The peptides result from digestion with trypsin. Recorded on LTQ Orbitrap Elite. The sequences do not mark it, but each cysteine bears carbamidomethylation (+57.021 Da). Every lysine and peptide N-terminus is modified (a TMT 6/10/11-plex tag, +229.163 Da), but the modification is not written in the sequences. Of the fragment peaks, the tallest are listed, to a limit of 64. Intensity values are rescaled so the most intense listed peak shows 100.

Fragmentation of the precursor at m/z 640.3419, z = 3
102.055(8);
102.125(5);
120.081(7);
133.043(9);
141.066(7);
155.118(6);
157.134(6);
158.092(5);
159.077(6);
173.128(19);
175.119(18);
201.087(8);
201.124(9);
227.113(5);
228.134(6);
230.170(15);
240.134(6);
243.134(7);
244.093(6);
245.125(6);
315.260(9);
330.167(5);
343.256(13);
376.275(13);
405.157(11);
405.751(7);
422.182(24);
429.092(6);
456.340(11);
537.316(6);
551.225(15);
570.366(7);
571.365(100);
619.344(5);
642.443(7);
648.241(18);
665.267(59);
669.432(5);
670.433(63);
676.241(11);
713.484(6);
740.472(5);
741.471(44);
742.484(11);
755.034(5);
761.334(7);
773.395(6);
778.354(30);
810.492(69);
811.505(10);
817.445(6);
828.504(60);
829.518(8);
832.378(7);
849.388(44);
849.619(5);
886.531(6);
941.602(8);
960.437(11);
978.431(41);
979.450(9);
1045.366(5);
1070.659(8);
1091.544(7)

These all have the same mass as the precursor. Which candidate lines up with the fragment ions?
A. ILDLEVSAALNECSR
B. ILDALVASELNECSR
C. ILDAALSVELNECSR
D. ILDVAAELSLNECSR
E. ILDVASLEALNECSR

Option E. Matched b and y ions by option: 9 for A, 8 for B, 8 for C, 10 for D and 13 for E.

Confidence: 99%
Fragment assignments: 571.37 b3, 810.49 b6-H2O, 670.43 b4, 828.50 b6, 665.27 y5, 849.39 y7, 741.47 b5, 978.43 y8, 778.35 y6, 422.18 y3, 173.13 int SL-CO, 175.12 y1, 648.24 y5-NH3, 551.23 y4, 230.17 cleaved tag, 343.26 b1, 456.34 b2, 405.16 y3-NH3, 315.26 a1, 133.04 immonium C(cam), 201.12 int SL, 102.06 immonium E, 201.09 int EA, 141.07 int AS-H2O, 243.13 int LE, 642.44 a4, 228.13 int LN, 244.09 int NE, 245.13 y2-NH3, 159.08 int AS, 158.09 y1-NH3, 330.17 int SLE